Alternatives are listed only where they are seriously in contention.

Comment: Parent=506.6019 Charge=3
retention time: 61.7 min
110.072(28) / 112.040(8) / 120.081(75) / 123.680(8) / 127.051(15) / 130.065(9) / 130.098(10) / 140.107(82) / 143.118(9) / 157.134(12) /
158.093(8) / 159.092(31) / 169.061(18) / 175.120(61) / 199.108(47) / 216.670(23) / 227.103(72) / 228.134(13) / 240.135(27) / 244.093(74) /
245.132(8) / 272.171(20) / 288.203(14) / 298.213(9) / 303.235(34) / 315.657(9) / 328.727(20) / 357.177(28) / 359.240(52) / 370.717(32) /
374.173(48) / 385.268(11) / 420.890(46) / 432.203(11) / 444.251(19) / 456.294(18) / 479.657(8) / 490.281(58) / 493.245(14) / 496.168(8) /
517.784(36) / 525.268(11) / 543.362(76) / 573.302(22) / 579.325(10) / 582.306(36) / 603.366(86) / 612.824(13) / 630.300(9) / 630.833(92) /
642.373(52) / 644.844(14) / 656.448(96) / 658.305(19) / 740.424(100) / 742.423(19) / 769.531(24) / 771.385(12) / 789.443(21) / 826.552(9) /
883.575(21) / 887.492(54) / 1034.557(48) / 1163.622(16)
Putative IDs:
1. GSIPEFFHIMK(+56.03)R [90%]
Mods: propionylation on K11
Elemental formula: C71H108N18O17S
Backbone bonds with an ion: 9 of 11
Taxon: Homo sapiens
Order not shown by the fragments: G1-I3
What each peak is: 175.120 y1, 359.240 y2, 490.281 y3, 603.366 y4, 740.424 y5, 370.717 y5(2+), 887.492 y6, 444.251 y6(2+), 1034.557 y7, 517.784 y7(2+), 582.306 y8(2+), 630.833 y9(2+), 420.890 y9(3+), 158.093 y1-17, 573.302 y8-18(2+), 127.051 b2-18, 240.135 b3-18, 199.108 PE-28 internal, 227.103 PE internal, 245.132 IM internal, 374.173 PEF internal, 432.203 FFH internal, 771.385 PEFFHI internal, 110.072 immonium H, 120.081 immonium F

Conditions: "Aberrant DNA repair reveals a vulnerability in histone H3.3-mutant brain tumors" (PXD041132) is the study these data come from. The biological source of the sample is Homo sapiens. Recorded for this sample: strain: U2OS; material: cells (histone gel bands from total extract). Proteins were digested with trypsin. MS instrument: Q Exactive HF | fragmentation: HCD.